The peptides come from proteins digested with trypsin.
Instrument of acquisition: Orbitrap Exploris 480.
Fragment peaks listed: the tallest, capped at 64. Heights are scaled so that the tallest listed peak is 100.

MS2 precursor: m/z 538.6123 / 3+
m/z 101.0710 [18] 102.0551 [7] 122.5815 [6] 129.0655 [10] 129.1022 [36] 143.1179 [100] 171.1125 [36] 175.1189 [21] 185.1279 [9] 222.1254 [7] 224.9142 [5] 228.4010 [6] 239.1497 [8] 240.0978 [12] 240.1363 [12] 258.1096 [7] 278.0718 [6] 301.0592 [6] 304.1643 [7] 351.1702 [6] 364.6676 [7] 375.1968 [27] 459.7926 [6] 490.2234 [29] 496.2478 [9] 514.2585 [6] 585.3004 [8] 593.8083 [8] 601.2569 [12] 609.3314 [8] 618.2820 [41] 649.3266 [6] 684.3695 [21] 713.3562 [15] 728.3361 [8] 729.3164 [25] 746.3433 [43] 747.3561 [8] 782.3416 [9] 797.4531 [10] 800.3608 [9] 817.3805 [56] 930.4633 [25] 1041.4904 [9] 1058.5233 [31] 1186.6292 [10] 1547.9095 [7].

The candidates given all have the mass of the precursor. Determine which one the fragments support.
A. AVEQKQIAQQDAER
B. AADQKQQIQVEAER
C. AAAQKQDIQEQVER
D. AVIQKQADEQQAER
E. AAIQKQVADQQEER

A = AVEQKQIAQQDAER.

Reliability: confident, 99%
Matched peaks: a2 (143.1179) | y7 (817.3805) | y6 (746.3433) | y5 (618.2820) | b2 (171.1125) | y9 (1058.5233) | y4 (490.2234) | y3 (375.1968) | y8 (930.4633) | y6-NH3 (729.3164) | y1 (175.1189) | b6 (684.3695) | Imm-Q (101.0710) | y12-H2O++ (713.3562) | y5-NH3 (601.2569) | int. EQ-H2O (240.0978) | b7 (797.4531) | y10 (1186.6292) | y9-NH3 (1041.4904) | int. IA (185.1279) | y7-NH3 (800.3608) | y10-NH3++ (585.3004) | y6-H2O (728.3361) | y10++ (593.8083) | y6-H2O++ (364.6676) | y2 (304.1643) | Imm-E (102.0551) | int. EQ (258.1096) | int. EQKQ (514.2585) | y11-NH3++ (649.3266)